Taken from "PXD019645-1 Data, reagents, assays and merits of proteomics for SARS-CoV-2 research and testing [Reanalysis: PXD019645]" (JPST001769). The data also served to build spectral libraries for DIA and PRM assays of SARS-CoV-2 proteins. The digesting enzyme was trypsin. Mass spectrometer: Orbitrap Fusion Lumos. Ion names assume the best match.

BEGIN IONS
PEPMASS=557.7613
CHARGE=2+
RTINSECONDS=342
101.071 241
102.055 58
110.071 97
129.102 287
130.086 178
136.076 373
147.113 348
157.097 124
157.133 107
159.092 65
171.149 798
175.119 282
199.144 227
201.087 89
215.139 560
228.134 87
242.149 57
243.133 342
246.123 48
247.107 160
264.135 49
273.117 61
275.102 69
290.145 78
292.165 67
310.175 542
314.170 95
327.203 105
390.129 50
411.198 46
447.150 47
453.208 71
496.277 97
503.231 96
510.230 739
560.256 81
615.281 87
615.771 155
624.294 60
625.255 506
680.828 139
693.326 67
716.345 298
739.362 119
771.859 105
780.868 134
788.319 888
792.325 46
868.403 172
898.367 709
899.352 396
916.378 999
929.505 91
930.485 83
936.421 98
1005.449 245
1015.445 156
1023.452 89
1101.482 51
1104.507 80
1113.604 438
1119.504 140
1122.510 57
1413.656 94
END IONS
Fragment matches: 916.38 [y7]; 788.32 [y6]; 171.15 [a2]; 510.23 [y4]; 898.37 [y7-H2O]; 310.18 [b3-NH3]; 625.26 [y5]; 899.35 [y7-NH3]; 136.08 [imm Y]; 175.12 [y1]; 101.07 [imm Q]; 199.14 [b2]; 247.11 [y4-NH3++]; 1015.45 [y8]; 327.20 [b3]; 228.13 [internal VQ]; 290.15 [y2]; 453.21 [y3]; 273.12 [y2-NH3]
Peptide: VVQYDGYDR, probability 99%
Monoisotopic mass: 1113.5091 Da
Precursor error: -0.9 ppm
Bond coverage: 8 of 8
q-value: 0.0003
Observed mass: 1113.508 Da